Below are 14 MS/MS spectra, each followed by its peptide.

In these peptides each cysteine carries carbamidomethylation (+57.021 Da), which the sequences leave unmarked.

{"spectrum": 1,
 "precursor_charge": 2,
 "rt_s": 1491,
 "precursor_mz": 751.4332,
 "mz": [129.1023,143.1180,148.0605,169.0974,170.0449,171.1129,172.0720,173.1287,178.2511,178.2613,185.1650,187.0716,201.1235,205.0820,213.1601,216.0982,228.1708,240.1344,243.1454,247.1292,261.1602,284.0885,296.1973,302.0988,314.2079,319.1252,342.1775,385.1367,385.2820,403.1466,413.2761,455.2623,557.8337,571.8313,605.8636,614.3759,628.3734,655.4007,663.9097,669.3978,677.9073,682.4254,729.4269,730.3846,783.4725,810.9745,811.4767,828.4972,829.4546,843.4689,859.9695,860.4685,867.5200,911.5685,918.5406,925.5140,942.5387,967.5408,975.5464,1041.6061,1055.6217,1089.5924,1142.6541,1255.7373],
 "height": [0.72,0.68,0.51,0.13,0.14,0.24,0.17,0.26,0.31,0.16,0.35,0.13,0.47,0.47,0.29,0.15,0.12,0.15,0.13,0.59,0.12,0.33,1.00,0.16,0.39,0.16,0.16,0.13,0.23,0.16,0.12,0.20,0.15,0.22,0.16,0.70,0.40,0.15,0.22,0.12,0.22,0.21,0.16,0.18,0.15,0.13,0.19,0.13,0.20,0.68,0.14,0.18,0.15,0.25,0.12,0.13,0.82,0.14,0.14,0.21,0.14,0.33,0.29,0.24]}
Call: LSLVNKNKSSAIVE, 0.99
Matched peaks: y1 148.0605 | a2 173.1287 | b2 201.1235 | y2 247.1292 | b3-H2O 296.1973 | b3 314.2079 | a4 385.2820 | b4 413.2761 | b11++ 571.8313 | b12++ 628.3734 | b13-NH3++ 669.3978 | b13++ 677.9073 | y9 975.5464 | y10 1089.5924 | b11 1142.6541 | b12 1255.7373

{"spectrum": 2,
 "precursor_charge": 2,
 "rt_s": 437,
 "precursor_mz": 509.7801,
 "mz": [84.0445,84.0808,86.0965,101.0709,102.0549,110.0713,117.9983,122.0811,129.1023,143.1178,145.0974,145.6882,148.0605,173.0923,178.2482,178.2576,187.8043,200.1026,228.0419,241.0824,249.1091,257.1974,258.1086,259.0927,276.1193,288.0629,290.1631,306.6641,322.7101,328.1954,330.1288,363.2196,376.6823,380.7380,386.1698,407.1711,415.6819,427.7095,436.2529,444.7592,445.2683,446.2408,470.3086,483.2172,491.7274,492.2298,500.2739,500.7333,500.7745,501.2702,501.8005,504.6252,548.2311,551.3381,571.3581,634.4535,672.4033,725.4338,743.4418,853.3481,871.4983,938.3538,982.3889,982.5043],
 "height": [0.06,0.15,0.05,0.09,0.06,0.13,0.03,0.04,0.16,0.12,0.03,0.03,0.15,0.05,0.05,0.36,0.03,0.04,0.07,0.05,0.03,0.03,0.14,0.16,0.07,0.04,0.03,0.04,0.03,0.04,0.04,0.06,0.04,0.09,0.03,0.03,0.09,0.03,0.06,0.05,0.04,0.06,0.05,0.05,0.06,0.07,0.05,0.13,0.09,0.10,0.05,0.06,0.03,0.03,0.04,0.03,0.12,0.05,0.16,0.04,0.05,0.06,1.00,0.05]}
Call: KKAAATTAQE, 0.99
Matched peaks: imm. E-H2O 84.0445 | imm. K-NH3 84.0808 | imm. Q 101.0709 | imm. E 102.0549 | y1 148.0605 | b2 257.1974 | y2-H2O 258.1086 | y2-NH3 259.0927 | y2 276.1193 | b7-NH3++ 328.1954 | y3-NH3 330.1288 | b8-H2O++ 363.2196 | b9++ 436.2529 | b5 470.3086 | precursor-H2O++ 500.7745 | precursor-NH3++ 501.2702 | b6 571.3581 | b7 672.4033 | b8-H2O 725.4338 | b8 743.4418 | b9 871.4983

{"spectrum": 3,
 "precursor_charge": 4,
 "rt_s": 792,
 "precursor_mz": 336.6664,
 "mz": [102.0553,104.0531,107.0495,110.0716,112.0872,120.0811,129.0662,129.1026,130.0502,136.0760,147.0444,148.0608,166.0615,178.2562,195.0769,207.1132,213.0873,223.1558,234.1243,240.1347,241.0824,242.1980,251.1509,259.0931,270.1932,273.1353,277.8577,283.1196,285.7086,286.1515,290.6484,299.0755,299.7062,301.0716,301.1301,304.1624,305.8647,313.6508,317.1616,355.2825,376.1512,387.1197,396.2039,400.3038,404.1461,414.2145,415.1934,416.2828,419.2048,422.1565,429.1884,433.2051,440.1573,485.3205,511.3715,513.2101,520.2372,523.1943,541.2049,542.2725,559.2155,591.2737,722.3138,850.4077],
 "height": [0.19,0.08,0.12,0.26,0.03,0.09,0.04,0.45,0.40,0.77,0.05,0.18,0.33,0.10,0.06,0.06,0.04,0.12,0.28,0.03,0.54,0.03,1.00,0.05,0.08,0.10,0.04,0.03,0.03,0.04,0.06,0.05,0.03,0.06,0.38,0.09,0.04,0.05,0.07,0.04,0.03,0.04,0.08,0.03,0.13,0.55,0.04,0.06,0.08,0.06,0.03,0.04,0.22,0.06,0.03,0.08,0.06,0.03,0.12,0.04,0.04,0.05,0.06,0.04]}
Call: MAYKKMASERE, 0.99
Matched peaks: imm. E 102.0553 | imm. M 104.0531 | imm. R-NH3 112.0872 | y1-H2O 130.0502 | imm. Y 136.0760 | y1 148.0608 | y2-H2O 286.1515 | y2 304.1624 | y3-H2O 415.1934 | y3 433.2051 | y4 520.2372 | y5 591.2737 | y6 722.3138 | y7 850.4077

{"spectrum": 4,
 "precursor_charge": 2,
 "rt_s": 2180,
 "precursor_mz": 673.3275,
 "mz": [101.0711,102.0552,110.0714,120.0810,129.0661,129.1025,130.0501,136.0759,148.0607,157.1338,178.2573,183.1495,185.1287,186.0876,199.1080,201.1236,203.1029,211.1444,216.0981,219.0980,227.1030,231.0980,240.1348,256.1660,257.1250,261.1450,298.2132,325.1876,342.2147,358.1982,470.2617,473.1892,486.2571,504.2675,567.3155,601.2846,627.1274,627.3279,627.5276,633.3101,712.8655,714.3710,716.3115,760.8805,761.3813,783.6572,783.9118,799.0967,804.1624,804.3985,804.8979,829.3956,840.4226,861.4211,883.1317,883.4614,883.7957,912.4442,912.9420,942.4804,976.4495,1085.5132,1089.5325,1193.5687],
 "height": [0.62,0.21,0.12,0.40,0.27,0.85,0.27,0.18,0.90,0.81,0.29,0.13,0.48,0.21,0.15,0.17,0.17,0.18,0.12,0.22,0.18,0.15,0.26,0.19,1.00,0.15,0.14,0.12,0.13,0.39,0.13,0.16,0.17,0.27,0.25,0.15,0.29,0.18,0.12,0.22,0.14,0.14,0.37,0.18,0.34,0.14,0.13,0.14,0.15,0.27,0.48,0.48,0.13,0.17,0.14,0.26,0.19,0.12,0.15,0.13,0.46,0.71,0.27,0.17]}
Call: AGQIDDLEKDIE, 0.99
Matched peaks: a2 101.0711 | imm. E 102.0552 | b2 129.0661 | y1-H2O 130.0501 | y1 148.0607 | b3 257.1250 | y2 261.1450 | int. DDLE 473.1892 | y4-H2O 486.2571 | y4 504.2675 | y5 633.3101 | y7 861.4211 | y8 976.4495 | b10 1085.5132 | y9 1089.5325

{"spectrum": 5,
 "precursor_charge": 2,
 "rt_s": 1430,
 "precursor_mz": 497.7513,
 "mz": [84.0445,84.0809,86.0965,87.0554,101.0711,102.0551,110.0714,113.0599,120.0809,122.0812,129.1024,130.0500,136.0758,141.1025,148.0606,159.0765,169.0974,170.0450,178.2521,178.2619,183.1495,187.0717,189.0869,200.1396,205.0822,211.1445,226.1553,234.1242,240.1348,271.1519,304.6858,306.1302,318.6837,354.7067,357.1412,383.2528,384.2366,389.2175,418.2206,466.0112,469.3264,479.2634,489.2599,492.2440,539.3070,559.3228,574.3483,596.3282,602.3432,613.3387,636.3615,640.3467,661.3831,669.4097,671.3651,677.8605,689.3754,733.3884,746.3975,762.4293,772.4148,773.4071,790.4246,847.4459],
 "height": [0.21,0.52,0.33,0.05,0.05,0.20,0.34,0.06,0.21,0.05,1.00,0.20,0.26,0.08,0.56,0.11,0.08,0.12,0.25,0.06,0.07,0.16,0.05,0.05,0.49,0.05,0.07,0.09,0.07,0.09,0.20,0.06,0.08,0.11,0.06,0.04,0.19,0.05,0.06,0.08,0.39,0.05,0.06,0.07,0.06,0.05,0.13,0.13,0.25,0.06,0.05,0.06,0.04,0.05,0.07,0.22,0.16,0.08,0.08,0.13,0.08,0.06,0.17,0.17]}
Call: NFRALSTGE, 0.99
Matched peaks: imm. E-H2O 84.0445 | imm. L/I 86.0965 | a1 87.0554 | imm. E 102.0551 | imm. F 120.0809 | y1-H2O 130.0500 | y1 148.0606 | y2-H2O 187.0717 | y2 205.0822 | a2 234.1242 | y3 306.1302 | b3 418.2206 | b4 489.2599 | a5 574.3483 | b5 602.3432 | a6 661.3831 | b6-H2O 671.3651 | b6 689.3754 | y7 733.3884 | a7 762.4293 | b7-H2O 772.4148 | b7 790.4246 | b8 847.4459

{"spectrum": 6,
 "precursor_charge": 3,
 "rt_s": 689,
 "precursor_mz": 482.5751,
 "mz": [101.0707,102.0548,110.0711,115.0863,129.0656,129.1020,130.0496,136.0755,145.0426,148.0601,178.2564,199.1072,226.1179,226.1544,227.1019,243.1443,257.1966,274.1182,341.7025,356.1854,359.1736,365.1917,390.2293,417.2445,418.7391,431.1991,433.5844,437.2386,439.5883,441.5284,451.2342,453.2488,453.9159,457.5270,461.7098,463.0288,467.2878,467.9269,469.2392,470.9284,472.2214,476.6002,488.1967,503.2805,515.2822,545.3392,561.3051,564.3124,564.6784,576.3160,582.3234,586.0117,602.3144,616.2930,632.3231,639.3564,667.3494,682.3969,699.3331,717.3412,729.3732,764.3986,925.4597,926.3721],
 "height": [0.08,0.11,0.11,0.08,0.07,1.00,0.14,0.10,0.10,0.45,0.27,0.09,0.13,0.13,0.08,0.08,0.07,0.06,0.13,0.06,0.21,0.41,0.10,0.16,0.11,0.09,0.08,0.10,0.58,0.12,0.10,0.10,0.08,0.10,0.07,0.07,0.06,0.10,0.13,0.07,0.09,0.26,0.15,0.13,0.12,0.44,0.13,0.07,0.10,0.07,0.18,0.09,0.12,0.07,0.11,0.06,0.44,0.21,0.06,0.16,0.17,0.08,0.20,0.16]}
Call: TKKDEDPENKIE, 0.90
Matched peaks: imm. E 102.0548 | y1-H2O 130.0496 | y1 148.0601 | y6-H2O++ 356.1854 | b6++ 359.1736 | y6++ 365.1917 | int. PENK 469.2392 | b8++ 472.2214 | int. KDED 488.1967 | y4 503.2805 | int. PENKI 582.3234 | b5 602.3144 | y5 632.3231 | b6-H2O 699.3331 | b6 717.3412 | y6 729.3732

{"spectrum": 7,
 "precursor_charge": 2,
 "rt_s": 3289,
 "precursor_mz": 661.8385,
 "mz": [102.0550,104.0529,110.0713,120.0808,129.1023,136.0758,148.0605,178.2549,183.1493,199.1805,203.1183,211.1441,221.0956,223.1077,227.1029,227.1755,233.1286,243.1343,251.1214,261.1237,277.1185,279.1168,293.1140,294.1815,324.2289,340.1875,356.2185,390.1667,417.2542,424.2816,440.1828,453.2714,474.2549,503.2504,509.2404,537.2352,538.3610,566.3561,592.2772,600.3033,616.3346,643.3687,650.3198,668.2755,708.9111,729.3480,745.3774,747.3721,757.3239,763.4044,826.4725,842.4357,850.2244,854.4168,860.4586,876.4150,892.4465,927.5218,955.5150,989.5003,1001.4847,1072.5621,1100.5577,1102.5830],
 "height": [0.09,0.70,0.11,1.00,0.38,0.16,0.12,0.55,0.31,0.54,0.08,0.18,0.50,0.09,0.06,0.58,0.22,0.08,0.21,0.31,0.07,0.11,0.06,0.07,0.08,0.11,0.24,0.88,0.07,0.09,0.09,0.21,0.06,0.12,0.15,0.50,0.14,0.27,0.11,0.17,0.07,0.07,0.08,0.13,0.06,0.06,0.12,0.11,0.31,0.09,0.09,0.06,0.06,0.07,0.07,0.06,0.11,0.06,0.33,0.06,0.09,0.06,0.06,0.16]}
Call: LLEPIPYEFMA, 0.99
Matched peaks: imm. E 102.0550 | imm. M 104.0529 | imm. F 120.0808 | imm. Y 136.0758 | int. PI-CO 183.1493 | a2 199.1805 | int. PI 211.1441 | y2 221.0956 | int. EP 227.1029 | b2 227.1755 | int. PY-CO 233.1286 | int. LE 243.1343 | int. FM-CO 251.1214 | int. PY 261.1237 | int. EF 277.1185 | int. FM 279.1168 | int. YE 293.1140 | int. LEP 340.1875 | b3 356.2185 | int. PYE 390.1667 | int. YEF 440.1828 | b4 453.2714 | int. IPYE 503.2504 | int. PYEF 537.2352 | a5 538.3610 | b5 566.3561 | int. PIPYE 600.3033 | int. PYEFM 668.2755 | int. PIPYEF 747.3721 | y6 757.3239 | b7 826.4725 | a8 927.5218 | b8 955.5150 | b9 1102.5830

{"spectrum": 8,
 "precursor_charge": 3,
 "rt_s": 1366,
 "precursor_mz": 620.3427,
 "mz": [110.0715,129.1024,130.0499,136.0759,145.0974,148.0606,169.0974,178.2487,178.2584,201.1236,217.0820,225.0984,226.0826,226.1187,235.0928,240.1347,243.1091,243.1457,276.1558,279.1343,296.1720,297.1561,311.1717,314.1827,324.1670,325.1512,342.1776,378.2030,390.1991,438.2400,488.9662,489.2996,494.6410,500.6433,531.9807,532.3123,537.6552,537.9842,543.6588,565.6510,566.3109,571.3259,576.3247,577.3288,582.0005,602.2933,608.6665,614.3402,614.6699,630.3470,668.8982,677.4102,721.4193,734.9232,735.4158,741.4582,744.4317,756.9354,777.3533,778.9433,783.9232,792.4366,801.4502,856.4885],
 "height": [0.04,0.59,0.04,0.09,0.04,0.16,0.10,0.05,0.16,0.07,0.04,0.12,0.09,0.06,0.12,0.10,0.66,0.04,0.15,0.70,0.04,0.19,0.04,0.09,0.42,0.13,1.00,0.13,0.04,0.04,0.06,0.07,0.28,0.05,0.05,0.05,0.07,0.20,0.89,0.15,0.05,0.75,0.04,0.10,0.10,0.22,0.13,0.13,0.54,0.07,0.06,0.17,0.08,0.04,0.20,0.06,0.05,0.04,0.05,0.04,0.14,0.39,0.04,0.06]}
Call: DDVRQYVVRKPLNKE, 0.90
Matched peaks: y1-H2O 130.0499 | imm. Y 136.0759 | y1 148.0606 | y2 276.1558 | y3 390.1991 | y13+++ 543.6588 | y14+++ 582.0005 | precursor-H2O+++ 614.3402 | precursor-NH3+++ 614.6699 | b10++ 630.3470 | b12++ 735.4158 | y12-NH3++ 756.9354 | b6 777.3533 | b13-NH3++ 783.9232 | b13++ 792.4366 | b14++ 856.4885

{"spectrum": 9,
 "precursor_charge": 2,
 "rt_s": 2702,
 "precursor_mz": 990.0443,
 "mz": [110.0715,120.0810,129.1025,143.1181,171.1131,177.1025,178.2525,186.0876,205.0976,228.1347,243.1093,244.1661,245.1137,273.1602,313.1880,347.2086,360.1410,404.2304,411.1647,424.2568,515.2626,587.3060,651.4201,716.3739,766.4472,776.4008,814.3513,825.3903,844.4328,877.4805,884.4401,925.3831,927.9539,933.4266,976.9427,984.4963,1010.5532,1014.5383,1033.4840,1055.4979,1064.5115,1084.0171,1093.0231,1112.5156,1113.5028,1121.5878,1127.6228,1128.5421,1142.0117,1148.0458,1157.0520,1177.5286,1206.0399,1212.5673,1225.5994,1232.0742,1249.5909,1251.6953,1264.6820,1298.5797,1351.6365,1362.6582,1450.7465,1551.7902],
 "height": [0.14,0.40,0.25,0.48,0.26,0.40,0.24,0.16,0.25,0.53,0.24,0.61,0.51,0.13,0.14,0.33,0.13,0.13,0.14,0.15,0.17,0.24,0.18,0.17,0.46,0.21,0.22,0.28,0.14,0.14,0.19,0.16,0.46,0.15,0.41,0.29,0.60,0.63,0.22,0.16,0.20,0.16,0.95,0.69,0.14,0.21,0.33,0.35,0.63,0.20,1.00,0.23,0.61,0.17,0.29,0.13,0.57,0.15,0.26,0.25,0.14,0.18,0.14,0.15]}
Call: VSVNQSLLQPLNVKVDPE, 0.90
Matched peaks: y2 245.1137 | y3 360.1410 | y5 587.3060 | y9 1010.5532 | y10-NH3 1121.5878 | y11 1251.6953

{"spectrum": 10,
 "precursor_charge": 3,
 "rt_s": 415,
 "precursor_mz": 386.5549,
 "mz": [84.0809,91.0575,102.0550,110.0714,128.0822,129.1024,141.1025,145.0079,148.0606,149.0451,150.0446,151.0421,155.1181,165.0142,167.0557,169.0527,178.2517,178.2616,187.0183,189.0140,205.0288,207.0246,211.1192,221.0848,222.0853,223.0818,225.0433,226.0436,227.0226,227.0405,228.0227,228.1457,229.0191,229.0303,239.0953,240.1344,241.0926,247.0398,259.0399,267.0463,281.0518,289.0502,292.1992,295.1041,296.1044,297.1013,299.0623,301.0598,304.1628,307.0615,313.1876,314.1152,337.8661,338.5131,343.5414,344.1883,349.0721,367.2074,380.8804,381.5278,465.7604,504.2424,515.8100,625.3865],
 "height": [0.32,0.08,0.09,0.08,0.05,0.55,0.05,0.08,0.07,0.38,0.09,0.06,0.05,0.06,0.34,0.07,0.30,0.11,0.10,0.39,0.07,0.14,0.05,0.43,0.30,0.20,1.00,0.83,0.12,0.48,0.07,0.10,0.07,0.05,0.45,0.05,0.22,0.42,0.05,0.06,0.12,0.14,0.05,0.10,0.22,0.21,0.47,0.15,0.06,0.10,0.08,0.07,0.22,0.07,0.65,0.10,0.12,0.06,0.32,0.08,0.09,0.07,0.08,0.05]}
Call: ARARAKAERE, 0.90
Matched peaks: imm. K-NH3 84.0809 | imm. E 102.0550 | y1 148.0606 | b2-NH3 211.1192 | b2 228.1457 | y2 304.1628 | precursor-NH3+++ 380.8804 | y8++ 465.7604 | y4 504.2424

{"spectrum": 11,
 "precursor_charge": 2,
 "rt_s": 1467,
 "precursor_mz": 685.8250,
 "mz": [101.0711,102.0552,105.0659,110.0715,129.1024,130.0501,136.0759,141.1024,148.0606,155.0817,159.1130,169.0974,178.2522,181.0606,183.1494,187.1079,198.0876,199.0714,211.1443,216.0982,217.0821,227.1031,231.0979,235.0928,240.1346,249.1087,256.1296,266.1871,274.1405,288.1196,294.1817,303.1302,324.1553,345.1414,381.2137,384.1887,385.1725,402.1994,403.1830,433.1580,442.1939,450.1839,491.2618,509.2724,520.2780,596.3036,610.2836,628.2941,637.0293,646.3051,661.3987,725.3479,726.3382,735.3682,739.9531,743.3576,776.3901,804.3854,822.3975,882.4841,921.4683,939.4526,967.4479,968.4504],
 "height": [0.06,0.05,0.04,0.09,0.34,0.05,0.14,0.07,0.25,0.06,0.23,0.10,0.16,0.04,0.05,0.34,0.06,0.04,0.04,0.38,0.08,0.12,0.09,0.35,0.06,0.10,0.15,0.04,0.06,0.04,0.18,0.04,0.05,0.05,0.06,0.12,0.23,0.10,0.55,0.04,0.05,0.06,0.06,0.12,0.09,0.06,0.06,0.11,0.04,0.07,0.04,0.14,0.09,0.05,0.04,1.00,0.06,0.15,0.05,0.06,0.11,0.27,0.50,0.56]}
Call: SVSQPEPPVSQSE, 0.99
Matched peaks: imm. Q 101.0711 | imm. E 102.0552 | y1-H2O 130.0501 | y1 148.0606 | a2 159.1130 | b2-H2O 169.0974 | b2 187.1079 | int. SQ-H2O 198.0876 | int. SQ 216.0982 | y2-H2O 217.0821 | int. PE 227.1031 | y2 235.0928 | b3-H2O 256.1296 | b3 274.1405 | int. PPV 294.1817 | int. SQS 303.1302 | int. PEP 324.1553 | y3-H2O 345.1414 | int. PPVS 381.2137 | b4-H2O 384.1887 | b4-NH3 385.1725 | b4 402.1994 | y4-NH3 433.1580 | int. SQPE 442.1939 | y4 450.1839 | int. PPVSQ 509.2724 | int. PEPPV 520.2780 | int. PPVSQS 596.3036 | b6-H2O 610.2836 | b6 628.2941 | y6 646.3051 | b7 725.3479 | y7-NH3 726.3382 | y7 743.3576 | b8-H2O 804.3854 | b8 822.3975 | b9 921.4683

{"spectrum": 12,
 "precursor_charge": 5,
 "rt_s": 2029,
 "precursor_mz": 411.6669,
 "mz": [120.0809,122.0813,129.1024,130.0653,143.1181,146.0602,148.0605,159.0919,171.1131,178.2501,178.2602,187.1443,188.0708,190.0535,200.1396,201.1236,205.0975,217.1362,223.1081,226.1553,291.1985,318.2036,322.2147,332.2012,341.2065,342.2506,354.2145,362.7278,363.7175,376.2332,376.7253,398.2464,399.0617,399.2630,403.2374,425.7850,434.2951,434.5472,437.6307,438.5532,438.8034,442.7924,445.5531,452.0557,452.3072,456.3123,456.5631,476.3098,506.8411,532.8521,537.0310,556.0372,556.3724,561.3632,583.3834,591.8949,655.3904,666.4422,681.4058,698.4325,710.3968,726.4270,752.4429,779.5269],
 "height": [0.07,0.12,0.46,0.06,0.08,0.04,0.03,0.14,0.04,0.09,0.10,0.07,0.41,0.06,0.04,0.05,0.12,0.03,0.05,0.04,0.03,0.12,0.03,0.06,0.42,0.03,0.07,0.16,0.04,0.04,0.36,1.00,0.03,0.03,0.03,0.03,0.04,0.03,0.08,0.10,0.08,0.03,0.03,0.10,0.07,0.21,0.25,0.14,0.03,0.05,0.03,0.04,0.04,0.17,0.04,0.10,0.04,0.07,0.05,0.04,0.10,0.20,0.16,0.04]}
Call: KRKGKSKAKAVKVAKGLAW, 0.90
Matched peaks: imm. W 159.0919 | y1 205.0975 | b5-NH3++ 291.1985 | b12+++ 437.6307 | b8++ 442.7924 | b4-H2O 452.3072 | b9++ 506.8411 | b15+++ 537.0310 | b16+++ 556.0372 | b16+++ iso1 556.3724 | b11-NH3++ 583.3834 | b11++ 591.8949

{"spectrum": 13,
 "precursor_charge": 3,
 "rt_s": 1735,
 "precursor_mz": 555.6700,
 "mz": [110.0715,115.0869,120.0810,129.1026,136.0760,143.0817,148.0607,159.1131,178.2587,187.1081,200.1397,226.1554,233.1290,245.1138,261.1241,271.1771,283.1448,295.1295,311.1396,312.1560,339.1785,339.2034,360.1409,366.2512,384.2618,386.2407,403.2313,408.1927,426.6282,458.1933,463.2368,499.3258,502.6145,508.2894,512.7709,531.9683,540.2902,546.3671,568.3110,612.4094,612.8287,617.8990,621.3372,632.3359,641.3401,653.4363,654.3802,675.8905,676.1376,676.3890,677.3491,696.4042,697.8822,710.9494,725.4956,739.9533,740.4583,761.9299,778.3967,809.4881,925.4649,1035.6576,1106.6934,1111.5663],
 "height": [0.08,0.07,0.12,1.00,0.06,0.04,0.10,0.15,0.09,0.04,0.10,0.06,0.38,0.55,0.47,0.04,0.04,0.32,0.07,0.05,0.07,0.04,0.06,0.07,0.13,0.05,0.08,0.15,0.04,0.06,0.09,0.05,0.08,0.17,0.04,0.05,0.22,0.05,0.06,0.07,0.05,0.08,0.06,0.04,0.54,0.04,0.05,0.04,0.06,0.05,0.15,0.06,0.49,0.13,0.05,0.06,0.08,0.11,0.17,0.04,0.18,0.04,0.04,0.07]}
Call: SVKALLLKGKAPVDPE, 0.99
Matched peaks: y1 148.0607 | a2 159.1131 | b2 187.1081 | y2 245.1138 | y3 360.1409 | b4 386.2407 | b5 499.3258 | b11-H2O++ 546.3671 | b6 612.4094 | b13++ 653.4363 | b14++ 710.9494 | b7 725.4956 | y14++ 739.9533 | y14++ iso1 740.4583

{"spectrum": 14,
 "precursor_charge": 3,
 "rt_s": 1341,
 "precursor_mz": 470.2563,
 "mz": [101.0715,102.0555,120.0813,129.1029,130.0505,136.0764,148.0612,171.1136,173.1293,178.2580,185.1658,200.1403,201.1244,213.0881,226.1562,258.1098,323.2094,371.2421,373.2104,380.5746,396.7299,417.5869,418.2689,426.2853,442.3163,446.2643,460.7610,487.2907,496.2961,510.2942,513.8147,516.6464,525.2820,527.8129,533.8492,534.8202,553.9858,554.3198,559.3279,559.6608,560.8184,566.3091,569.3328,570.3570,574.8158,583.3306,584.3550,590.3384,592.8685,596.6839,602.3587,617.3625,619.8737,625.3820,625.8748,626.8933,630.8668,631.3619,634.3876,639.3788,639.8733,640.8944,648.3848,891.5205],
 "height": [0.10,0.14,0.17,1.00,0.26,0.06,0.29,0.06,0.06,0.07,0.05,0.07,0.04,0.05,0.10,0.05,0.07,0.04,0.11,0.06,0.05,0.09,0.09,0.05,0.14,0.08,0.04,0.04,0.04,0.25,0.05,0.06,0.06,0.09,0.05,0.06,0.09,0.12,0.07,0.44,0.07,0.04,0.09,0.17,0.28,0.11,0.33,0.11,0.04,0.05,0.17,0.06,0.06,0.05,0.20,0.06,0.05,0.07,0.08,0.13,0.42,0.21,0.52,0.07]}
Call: VTQLRHGVQELE, 0.99
Matched peaks: imm. Q 101.0715 | imm. E 102.0555 | y1-H2O 130.0505 | y1 148.0612 | a2 173.1293 | b2 201.1244 | b7++ 396.7299 | b8++ 446.2643 | b9++ 510.2942 | b10++ 574.8158 | b11++ 631.3619 | b8 891.5205

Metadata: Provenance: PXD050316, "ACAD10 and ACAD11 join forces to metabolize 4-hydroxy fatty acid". The sample was obtained from Homo sapiens. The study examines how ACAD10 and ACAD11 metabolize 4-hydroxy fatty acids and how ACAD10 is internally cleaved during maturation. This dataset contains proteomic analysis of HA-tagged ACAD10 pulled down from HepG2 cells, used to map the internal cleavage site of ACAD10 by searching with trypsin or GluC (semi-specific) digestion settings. HA/SBP-tagged ACAD10 affinity-purified from HepG2 lysate with anti-HA or streptavidin beads; S-Trap digestion with trypsin/LysC; nano-LC reversed-phase C18 gradient; Orbitrap Fusion Lumos DDA with HCD, Orbitrap MS1/MS2; Proteome Discoverer Sequest search. Sample details: material: cell lysate affinity pull-down; extract: anti-HA pull-down. Protease used: Glu-C. Run on Orbitrap Fusion Lumos, fragmented with HCD.